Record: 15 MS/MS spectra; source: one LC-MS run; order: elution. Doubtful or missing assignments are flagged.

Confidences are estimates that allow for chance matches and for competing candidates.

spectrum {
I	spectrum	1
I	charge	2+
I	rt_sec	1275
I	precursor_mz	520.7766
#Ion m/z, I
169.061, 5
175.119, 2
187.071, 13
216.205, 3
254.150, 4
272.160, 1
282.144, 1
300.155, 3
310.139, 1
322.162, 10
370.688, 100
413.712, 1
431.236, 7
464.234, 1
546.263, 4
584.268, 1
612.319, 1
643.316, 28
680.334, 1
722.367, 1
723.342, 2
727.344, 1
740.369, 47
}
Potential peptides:
- ITVDHVSNR (90%)
Precursor neutral mass: 1039.539 Da
Residues the ladder does not order: H5-N8
Annotated peaks: 175.119 (y1), 413.712 (y7++), 464.234 (y8++), 612.319 (y5), 727.344 (y6)
Probably mixed in: EGIPPDQQR, charge 2, m/z 520.26; its peaks: 187.071 (b2), 300.155 (b3), 431.236 (y3), 546.263 (y4), 643.316 (y5), 740.369 (y6)

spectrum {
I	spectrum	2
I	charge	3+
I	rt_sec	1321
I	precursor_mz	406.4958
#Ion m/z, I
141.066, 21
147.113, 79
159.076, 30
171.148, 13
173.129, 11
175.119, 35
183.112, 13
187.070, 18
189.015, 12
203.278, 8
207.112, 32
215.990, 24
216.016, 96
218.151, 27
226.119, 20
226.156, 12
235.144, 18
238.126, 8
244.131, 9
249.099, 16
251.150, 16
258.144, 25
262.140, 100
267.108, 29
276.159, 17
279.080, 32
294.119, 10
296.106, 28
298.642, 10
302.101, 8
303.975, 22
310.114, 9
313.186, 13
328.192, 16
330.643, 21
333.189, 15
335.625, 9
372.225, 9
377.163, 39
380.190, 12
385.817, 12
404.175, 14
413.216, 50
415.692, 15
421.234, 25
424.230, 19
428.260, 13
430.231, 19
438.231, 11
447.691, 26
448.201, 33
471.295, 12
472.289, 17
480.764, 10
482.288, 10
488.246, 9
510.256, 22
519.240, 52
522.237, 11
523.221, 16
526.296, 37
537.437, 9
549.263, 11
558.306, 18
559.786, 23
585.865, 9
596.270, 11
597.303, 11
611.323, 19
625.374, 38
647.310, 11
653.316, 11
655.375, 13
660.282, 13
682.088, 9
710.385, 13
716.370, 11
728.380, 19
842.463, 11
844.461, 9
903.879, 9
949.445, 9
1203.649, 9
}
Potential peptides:
- C(+57.02)YSFHDNM(+15.99)K (90%)
Precursor neutral mass: 1216.466 Da
Residues the ladder does not order: C1-Y2, D6-M8
Annotated peaks: 147.113 (y1), 296.106 (a2), 298.642 (y5-CH4SO++), 330.643 (y5++), 404.175 (y6++), 415.692 (y7-CH4SO++), 447.691 (y7++), 523.221 (y4), 660.282 (y5)

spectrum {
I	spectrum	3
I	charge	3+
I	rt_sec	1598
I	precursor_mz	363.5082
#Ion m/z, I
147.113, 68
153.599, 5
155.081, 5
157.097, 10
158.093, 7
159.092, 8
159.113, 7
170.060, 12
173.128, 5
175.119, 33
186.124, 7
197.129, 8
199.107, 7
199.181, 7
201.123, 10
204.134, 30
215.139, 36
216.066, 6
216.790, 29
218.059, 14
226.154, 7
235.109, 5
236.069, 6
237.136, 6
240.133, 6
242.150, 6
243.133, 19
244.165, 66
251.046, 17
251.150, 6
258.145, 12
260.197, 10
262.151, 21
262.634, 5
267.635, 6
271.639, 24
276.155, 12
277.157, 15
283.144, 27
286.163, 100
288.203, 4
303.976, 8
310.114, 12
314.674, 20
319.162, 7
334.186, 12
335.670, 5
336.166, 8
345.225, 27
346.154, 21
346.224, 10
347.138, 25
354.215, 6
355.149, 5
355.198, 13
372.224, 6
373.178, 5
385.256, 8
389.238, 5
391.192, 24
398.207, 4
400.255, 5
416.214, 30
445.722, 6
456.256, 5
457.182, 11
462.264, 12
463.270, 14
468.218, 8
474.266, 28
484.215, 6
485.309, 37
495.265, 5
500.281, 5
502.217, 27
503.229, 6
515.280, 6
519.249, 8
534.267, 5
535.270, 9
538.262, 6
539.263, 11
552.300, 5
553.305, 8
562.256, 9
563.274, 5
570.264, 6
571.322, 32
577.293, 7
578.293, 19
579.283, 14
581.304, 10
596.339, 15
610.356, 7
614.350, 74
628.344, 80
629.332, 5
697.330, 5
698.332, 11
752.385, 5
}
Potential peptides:
- DGHFLQESR (90%)
Precursor neutral mass: 1087.503 Da
Residues the ladder does not order: D1-H3
Annotated peaks: 158.093 (y1-NH3), 175.119 (y1), 262.151 (y2), 310.114 (b3), 373.178 (y3-H2O), 391.192 (y3), 457.182 (b4), 502.217 (y4-NH3), 519.249 (y4), 570.264 (b5), 698.332 (b6)

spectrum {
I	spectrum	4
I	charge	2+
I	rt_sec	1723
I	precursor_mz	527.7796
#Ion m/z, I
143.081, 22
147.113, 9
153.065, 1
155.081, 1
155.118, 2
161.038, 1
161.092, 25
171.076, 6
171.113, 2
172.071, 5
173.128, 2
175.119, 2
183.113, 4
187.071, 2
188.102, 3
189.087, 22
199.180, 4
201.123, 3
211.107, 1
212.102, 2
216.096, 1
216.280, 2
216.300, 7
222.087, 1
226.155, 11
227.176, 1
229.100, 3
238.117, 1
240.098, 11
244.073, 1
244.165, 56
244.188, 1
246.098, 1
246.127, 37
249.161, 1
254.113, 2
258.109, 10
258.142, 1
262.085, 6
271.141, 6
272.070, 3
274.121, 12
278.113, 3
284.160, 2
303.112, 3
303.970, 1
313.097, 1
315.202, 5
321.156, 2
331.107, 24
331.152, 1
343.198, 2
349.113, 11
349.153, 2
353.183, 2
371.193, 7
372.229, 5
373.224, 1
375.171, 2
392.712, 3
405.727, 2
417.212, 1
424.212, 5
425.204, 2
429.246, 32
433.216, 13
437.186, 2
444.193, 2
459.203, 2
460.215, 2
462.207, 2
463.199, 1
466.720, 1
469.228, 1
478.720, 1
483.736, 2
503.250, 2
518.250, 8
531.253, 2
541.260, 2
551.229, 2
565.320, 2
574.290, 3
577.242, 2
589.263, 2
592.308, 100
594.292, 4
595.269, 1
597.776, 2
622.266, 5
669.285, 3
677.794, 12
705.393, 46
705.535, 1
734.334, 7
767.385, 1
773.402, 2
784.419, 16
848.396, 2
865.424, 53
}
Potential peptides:
- NGVPLSENPK (90%)
Precursor neutral mass: 1053.545 Da
Residues the ladder does not order: N1-G2, P4-L5, S6-N8
Annotated peaks: 147.113 (y1), 172.071 (b2), 226.155 (y2-H2O), 244.165 (y2), 254.113 (b3-NH3), 271.141 (b3), 392.712 (y7++), 574.290 (y5), 767.385 (y7-NH3), 784.419 (y7)
Probably mixed in: STC(+57.02)IYGGAPK, charge 2, m/z 527.25; its peaks: 189.087 (b2), 315.202 (y3), 429.246 (y5), 592.308 (y6), 705.393 (y7), 865.424 (y8)

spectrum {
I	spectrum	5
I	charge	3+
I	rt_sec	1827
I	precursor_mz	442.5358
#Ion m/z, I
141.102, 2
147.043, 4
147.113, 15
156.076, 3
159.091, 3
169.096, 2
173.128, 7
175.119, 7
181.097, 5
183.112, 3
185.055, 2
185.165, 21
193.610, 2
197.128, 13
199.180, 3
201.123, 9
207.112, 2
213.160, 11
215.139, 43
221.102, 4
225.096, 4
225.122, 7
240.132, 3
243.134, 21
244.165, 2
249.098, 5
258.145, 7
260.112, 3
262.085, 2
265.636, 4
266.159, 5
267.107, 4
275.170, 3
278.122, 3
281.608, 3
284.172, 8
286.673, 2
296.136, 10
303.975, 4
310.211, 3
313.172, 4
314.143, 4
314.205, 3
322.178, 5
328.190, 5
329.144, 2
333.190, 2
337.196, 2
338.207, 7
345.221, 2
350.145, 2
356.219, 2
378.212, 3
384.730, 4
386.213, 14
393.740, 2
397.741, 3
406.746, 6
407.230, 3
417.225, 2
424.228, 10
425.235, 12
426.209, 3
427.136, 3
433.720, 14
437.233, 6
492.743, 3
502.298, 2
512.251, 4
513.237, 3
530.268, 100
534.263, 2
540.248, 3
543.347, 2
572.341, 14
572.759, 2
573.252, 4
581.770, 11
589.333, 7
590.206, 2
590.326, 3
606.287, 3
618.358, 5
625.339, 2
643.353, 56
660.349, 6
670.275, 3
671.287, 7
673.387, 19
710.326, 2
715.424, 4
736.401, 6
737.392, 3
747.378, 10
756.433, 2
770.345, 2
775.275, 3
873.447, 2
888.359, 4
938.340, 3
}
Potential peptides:
- YC(+57.02)EHFSNLQK (90%)
Precursor neutral mass: 1324.586 Da
Residues the ladder does not order: C2-E3
Annotated peaks: 147.113 (y1), 258.145 (y2-NH3), 275.170 (y2), 437.233 (y7++), 492.743 (y8-H2O++), 502.298 (y4), 572.759 (y9-H2O++), 573.252 (y9-NH3++), 581.770 (y9++), 589.333 (y5), 590.206 (b4), 736.401 (y6), 873.447 (y7), 938.340 (b7)

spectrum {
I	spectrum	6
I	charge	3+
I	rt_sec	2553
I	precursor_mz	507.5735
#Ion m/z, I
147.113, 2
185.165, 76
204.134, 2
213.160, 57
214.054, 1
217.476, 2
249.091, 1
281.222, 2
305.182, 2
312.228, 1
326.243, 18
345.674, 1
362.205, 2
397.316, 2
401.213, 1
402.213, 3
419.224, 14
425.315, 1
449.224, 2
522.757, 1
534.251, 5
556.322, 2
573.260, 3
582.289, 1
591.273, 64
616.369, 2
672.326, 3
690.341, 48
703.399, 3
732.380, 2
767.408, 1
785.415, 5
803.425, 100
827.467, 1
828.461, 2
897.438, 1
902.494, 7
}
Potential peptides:
- TM(+15.99)LDFPQHVSSDK (90%)
Precursor neutral mass: 1519.699 Da
Residues the ladder does not order: T1-M2, L3-D4, P6-Q7, H8-D12
Annotated peaks: 147.113 (y1), 249.091 (b2), 449.224 (y8++), 522.757 (y9++), 534.251 (b9-H2O++), 672.326 (y6), 897.438 (y8)

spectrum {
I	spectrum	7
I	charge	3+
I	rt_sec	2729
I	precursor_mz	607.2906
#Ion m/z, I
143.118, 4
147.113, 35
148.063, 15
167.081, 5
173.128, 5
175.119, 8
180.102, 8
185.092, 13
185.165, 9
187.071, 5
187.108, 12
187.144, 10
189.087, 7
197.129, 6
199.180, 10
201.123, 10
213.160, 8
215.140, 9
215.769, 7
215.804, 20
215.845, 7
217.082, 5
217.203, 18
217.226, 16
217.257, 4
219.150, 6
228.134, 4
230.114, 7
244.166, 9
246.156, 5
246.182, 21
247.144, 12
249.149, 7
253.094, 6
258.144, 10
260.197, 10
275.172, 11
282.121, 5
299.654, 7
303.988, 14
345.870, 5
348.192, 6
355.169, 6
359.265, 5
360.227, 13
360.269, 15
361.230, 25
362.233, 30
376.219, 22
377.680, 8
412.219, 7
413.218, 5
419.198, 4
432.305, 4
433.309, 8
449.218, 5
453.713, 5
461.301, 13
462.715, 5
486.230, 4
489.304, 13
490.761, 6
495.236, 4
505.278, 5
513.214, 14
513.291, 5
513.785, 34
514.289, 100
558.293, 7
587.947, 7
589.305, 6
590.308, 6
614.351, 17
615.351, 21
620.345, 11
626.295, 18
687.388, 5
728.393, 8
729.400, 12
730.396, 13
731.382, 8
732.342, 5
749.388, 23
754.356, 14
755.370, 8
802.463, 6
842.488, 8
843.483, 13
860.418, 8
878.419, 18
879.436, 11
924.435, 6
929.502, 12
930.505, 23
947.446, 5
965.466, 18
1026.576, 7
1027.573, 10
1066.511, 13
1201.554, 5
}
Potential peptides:
- IM(+15.99)HDIQTSEEMLTQK (99%)
Precursor neutral mass: 1818.850 Da
Residues the ladder does not order: I1-D4, S8-E9
Annotated peaks: 147.113 (y1), 180.102 (y3-NH3++), 197.129 (b2-CH4SO), 258.144 (y2-NH3), 275.172 (y2), 376.219 (y3), 377.680 (b6++), 419.198 (b7-H2O++), 449.218 (b4-CH4SO), 462.715 (b8-H2O++), 489.304 (y4), 513.214 (b4), 620.345 (y5), 626.295 (b5), 731.382 (y6-H2O), 749.388 (y6), 754.356 (b6), 860.418 (y7-H2O), 924.435 (b8-H2O), 947.446 (y8-H2O), 965.466 (y8), 1066.511 (y9)

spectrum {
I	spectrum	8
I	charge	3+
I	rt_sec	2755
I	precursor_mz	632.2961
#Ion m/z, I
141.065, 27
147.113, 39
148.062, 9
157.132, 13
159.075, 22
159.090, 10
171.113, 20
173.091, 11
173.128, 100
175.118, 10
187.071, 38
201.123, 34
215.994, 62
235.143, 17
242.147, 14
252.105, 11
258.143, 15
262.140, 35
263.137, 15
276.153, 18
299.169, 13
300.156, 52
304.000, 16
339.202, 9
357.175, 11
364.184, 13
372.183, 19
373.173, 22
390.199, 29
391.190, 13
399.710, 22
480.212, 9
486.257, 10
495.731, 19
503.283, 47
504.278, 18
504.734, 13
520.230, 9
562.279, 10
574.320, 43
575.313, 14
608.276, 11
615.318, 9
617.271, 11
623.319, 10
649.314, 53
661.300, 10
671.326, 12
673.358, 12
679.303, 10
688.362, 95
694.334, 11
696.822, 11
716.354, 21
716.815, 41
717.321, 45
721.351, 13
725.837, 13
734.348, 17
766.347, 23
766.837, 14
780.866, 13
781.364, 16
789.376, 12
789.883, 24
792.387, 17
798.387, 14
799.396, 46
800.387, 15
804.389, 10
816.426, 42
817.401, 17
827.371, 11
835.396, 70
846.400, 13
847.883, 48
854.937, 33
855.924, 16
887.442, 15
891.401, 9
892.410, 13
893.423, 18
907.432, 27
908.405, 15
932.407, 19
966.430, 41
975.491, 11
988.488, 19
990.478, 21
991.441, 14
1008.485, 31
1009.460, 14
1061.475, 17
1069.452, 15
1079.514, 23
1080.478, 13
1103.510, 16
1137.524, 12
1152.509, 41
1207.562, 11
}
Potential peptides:
- SLYVAEYHSEPVEDEK (99%)
Precursor neutral mass: 1893.866 Da
Residues the ladder does not order: S1-L2, A5-H8, S9-E10, P11-V12
Annotated peaks: 147.113 (y1), 173.128 (a2), 201.123 (b2), 252.105 (y4-NH3++), 258.143 (y2-H2O), 276.153 (y2), 364.184 (b3), 373.173 (y3-H2O), 391.190 (y3), 520.230 (y4), 716.354 (y6), 716.815 (y12++), 717.321 (y12++ isotope), 766.347 (y13++), 827.371 (y7-H2O), 847.883 (y14++), 932.407 (y8)
Probably mixed in: ADLQNHLDTAQNALQDK, charge 3, m/z 632.31; its peaks: 187.071 (b2), 262.140 (y2), 300.156 (b3), 390.199 (y3), 503.283 (y4), 574.320 (y5), 688.362 (y6), 816.426 (y7), 907.432 (b8), 1079.514 (b10), 1207.562 (b11)

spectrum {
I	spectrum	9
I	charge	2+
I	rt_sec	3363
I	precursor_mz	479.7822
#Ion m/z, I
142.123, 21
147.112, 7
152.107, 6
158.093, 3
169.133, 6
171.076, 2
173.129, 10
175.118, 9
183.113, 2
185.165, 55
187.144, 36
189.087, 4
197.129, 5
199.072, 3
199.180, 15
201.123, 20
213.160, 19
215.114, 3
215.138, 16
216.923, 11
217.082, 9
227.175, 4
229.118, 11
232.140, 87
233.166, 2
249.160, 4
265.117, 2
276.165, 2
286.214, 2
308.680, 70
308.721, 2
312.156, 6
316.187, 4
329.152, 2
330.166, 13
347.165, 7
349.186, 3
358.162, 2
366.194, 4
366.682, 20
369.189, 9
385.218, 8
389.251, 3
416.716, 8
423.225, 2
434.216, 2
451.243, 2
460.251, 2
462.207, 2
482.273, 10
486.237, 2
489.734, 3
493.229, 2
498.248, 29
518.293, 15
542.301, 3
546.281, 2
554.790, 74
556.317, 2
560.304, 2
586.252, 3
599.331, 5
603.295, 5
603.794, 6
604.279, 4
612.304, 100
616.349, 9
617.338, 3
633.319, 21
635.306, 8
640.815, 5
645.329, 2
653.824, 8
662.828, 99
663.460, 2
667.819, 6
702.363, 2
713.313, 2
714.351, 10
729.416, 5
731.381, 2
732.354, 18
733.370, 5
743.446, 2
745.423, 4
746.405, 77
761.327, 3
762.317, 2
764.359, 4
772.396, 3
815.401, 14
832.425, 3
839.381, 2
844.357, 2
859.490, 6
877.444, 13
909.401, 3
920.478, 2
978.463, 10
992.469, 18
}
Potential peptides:
- VILDEITR (99%)
Precursor neutral mass: 957.550 Da
Residues the ladder does not order: none
Annotated peaks: 158.093 (y1-NH3), 175.118 (y1), 185.165 (a2), 213.160 (b2), 276.165 (y2), 389.251 (y3), 518.293 (y4), 633.319 (y5), 746.405 (y6), 859.490 (y7)
Probably mixed in: ITDLYTDLRDGR, charge 3, m/z 479.92; its peaks: 215.138 (b2), 232.140 (y2), 330.166 (b3), 347.165 (y3), 616.349 (y5), 731.381 (y6), 832.425 (y7)

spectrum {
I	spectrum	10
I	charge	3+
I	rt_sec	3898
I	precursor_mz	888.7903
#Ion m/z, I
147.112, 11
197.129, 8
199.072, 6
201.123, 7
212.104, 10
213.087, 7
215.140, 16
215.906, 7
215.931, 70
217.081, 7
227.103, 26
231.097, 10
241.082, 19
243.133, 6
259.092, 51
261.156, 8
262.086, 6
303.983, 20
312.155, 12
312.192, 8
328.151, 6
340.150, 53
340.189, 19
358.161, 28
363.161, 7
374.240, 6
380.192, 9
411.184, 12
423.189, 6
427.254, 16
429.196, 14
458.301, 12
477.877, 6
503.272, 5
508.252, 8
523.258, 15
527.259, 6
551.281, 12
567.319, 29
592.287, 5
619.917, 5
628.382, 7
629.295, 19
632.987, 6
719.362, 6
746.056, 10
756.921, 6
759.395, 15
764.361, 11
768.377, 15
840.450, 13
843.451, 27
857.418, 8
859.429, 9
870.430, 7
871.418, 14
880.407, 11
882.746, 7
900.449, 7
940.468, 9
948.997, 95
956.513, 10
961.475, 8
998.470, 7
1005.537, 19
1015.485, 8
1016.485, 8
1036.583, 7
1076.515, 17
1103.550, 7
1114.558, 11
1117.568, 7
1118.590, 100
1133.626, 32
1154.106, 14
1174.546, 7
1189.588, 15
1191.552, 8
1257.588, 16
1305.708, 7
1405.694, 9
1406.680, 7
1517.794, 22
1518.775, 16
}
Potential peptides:
- EEVAPEIPNPAPDTAPPVPDRPVEK (99%)
Precursor neutral mass: 2663.349 Da
Residues the ladder does not order: P5-E6, P8-N9, P12-D13, T14-A15, P17-V18, P19-D20, R21-E24
Annotated peaks: 147.112 (y1), 197.129 (int. PV), 199.072 (int. DT-H2O), 212.104 (int. PN), 213.087 (int. PD), 215.140 (int. EI-CO), 217.081 (int. DT), 227.103 (int. PE), 231.097 (a2), 241.082 (b2-H2O), 243.133 (int. EI), 259.092 (b2), 312.155 (int. VPD), 340.150 (b3-H2O), 340.189 (int. PEI), 358.161 (b3), 380.192 (int. PNPA), 411.184 (b4-H2O), 429.196 (b4), 551.281 (int. PEIPN), 567.319 (y10++), 628.382 (y5), 759.395 (y14++), 768.377 (b7), 840.450 (y7), 843.451 (y16++), 940.468 (y18-NH3++), 948.997 (y18++), 961.475 (b9-H2O), 1005.537 (y19++), 1036.583 (y9), 1076.515 (b10), 1118.590 (y21++), 1133.626 (y10), 1154.106 (y22++), 1305.708 (y12), 1517.794 (y14)

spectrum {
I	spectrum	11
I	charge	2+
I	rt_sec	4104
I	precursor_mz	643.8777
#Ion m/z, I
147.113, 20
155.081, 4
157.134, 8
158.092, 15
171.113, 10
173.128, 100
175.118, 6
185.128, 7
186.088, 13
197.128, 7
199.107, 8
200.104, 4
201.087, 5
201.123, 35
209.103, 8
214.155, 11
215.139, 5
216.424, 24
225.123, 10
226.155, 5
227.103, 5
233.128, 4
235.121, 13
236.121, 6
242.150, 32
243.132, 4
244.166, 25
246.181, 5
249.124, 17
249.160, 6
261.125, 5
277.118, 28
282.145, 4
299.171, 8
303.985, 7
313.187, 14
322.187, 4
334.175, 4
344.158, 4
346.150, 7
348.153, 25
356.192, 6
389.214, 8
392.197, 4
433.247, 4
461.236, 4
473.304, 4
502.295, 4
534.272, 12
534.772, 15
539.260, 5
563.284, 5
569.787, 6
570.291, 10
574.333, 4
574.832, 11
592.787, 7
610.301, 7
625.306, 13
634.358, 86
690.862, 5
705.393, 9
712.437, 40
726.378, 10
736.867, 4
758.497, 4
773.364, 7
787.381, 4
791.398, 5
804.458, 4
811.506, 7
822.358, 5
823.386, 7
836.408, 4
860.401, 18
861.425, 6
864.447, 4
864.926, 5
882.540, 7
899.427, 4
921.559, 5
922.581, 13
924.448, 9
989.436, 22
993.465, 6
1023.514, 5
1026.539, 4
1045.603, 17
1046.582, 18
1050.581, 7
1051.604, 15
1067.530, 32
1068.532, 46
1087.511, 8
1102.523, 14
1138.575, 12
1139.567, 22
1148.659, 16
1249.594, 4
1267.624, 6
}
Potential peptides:
- LQYAVPIINQK (90%)
Precursor neutral mass: 1285.741 Da
Residues the ladder does not order: L1-Q2, P6-I7, N9-Q10
Annotated peaks: 147.113 (y1), 214.155 (a2), 225.123 (b2-NH3), 242.150 (b2), 389.214 (y3), 502.295 (y4), 712.437 (y6), 811.506 (y7), 882.540 (y8), 1045.603 (y9)
Probably mixed in: NALESYAFNMK, charge 2, m/z 644.31; its peaks: 186.088 (b2), 299.171 (b3), 392.197 (y3), 539.260 (y4), 610.301 (y5), 773.364 (y6), 860.401 (y7), 989.436 (y8), 1102.523 (y9)

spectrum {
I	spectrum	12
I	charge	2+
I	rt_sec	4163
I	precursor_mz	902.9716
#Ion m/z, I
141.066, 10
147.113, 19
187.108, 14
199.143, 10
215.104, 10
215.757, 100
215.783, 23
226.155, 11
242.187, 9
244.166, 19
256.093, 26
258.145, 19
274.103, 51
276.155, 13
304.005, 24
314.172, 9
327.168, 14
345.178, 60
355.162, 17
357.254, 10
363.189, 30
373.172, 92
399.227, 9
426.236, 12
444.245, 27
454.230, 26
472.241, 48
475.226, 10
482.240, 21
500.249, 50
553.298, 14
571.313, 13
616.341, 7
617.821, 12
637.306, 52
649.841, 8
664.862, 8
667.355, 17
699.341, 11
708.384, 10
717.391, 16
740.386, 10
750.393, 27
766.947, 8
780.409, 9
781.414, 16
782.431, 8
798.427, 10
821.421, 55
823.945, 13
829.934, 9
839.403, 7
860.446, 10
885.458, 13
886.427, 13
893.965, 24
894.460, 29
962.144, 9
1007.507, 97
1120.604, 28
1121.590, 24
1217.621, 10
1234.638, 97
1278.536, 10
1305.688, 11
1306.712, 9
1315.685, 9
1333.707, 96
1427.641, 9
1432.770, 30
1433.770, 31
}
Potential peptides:
- GTDVVVNLWALHHSEK (99%)
Precursor neutral mass: 1803.929 Da
Residues the ladder does not order: G1-T2
Annotated peaks: 141.066 (b2-H2O), 147.113 (y1), 187.108 (int. DV-CO), 199.143 (int. VV), 215.104 (int. DV), 256.093 (b3-H2O), 258.145 (y2-H2O), 274.103 (b3), 276.155 (y2), 314.172 (int. DVV), 345.178 (y3-H2O), 355.162 (b4-H2O), 363.189 (y3), 373.172 (b4), 444.245 (a5), 454.230 (b5-H2O), 472.241 (b5), 482.240 (y4-H2O), 500.249 (y4), 553.298 (b6-H2O), 571.313 (b6), 617.821 (y10++), 637.306 (y5), 667.355 (y11++), 708.384 (y12-NH3++), 750.393 (y6), 781.414 (b8-NH3), 798.427 (b8), 821.421 (y7), 823.945 (y14++), 829.934 (b15++), 893.965 (p-H2O++), 894.460 (p-NH3++), 1007.507 (y8), 1120.604 (y9), 1217.621 (y10-NH3), 1234.638 (y10), 1305.688 (b12), 1315.685 (y11-H2O), 1333.707 (y11), 1432.770 (y12), 1433.770 (y12 isotope)

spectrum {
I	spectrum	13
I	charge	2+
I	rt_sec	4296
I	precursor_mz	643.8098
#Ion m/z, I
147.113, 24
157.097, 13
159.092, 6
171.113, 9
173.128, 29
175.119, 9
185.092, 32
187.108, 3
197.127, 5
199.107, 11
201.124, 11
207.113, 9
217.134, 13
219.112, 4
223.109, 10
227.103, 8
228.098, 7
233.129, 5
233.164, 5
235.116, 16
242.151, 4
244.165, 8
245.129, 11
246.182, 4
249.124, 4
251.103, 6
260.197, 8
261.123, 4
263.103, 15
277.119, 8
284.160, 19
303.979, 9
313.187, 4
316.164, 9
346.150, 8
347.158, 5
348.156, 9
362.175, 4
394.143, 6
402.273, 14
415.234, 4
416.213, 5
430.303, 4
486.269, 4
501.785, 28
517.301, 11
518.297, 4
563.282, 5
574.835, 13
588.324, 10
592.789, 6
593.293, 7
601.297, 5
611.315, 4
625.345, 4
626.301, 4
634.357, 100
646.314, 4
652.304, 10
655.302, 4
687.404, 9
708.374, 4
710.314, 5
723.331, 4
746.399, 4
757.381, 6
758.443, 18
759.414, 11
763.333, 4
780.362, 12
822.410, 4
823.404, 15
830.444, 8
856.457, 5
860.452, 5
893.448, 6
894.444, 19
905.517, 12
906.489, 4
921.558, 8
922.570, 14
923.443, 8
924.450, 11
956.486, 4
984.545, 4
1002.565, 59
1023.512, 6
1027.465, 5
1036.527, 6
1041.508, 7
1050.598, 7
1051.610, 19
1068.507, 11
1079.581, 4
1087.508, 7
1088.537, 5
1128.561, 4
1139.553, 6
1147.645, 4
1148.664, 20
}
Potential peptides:
- ASSFADMM(+15.99)GILK (45%)
- ASSFADM(+15.99)MGILK (40%)
Precursor neutral mass: 1285.605 Da
Annotated peaks, assuming the first: 147.113 (y1), 228.098 (b3-H2O), 260.197 (y2), 430.303 (y4), 708.374 (y6), 823.404 (y7), 830.444 (y8-CH4SO), 894.444 (y8), 1023.512 (y9-H2O), 1041.508 (y9)
Probably mixed in: DFMIQGGDFTR, charge 2, m/z 643.80; its peaks: 175.119 (y1), 263.103 (b2), 394.143 (b3), 652.304 (y6), 780.362 (y7), 893.448 (y8)

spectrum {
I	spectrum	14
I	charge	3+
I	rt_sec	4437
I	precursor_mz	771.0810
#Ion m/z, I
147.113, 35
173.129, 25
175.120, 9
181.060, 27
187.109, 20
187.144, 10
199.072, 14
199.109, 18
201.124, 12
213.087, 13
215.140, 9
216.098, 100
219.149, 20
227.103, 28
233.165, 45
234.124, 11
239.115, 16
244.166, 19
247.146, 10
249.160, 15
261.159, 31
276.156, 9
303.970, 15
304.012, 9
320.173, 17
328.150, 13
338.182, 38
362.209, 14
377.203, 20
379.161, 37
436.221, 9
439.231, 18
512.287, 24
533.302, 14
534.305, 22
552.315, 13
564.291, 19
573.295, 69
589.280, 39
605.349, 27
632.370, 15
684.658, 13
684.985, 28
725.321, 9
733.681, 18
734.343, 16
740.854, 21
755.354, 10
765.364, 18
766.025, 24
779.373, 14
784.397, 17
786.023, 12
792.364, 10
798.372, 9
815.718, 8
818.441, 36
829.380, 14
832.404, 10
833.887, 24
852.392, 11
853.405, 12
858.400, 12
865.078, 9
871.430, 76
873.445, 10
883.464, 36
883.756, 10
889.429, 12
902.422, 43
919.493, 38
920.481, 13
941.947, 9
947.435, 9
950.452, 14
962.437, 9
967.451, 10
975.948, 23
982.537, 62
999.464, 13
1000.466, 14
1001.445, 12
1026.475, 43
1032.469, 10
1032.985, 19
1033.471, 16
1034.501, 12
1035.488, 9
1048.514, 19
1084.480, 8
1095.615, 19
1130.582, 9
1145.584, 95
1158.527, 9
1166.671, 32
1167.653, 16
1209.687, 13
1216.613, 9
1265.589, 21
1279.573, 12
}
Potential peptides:
- LIQHYEVVLAPETGEVTSVAR (99%)
Precursor neutral mass: 2310.221 Da
Residues the ladder does not order: L1-E6, G14-E15, T17-A20
Annotated peaks: 175.120 (y1), 328.150 (int. PET), 533.302 (y5), 564.291 (y11-H2O++), 573.295 (y11++), 632.370 (y6), 784.397 (b6), 818.441 (y8), 883.464 (b7), 919.493 (y9), 982.537 (b8), 1034.501 (y19-NH3++), 1048.514 (y10), 1095.615 (b9), 1145.584 (y11), 1166.671 (b10), 1216.613 (y12)

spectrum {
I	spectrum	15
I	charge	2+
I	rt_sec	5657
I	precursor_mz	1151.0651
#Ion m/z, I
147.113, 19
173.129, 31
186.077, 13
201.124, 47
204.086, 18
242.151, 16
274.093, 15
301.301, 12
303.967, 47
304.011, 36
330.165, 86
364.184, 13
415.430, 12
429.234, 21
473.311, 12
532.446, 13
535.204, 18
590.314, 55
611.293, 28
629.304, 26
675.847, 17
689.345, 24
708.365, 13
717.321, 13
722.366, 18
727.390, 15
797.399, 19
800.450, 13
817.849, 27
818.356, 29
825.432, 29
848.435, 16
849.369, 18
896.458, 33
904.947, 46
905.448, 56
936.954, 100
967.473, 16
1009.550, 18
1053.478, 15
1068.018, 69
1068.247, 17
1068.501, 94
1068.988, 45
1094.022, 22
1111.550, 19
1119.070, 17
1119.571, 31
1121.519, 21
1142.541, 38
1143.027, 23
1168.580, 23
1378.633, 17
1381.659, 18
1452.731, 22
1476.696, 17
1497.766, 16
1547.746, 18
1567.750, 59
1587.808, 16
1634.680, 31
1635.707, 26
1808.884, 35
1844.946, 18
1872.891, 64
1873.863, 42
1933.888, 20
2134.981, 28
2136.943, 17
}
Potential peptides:
- TVEVPMM(+15.99)TLDLETPYFRDK (55%)
- TVEVPM(+15.99)MTLDLETPYFRDK (35%)
Precursor neutral mass: 2300.116 Da
Annotated peaks, assuming the first: 147.113 (y1), 173.129 (a2), 201.124 (b2), 330.165 (b3), 429.234 (b4), 825.432 (y6), 904.947 (y15-CH4SO++), 905.448 (y15-CH4SO++ isotope), 936.954 (y15++), 1068.988 (b18-H2O++), 1119.070 (p-CH4SO++), 1119.571 (p-CH4SO++ isotope), 1142.541 (p-NH3++), 1168.580 (y9), 1476.696 (b13), 1497.766 (y12), 1808.884 (y15-CH4SO), 1872.891 (y15)

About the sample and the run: The analysed material came from Bos taurus. Conditions of this sample: material: testes parenchyma. Proteolysis was carried out with trypsin. The spectra come from Q Exactive, and fragmentation was by HCD.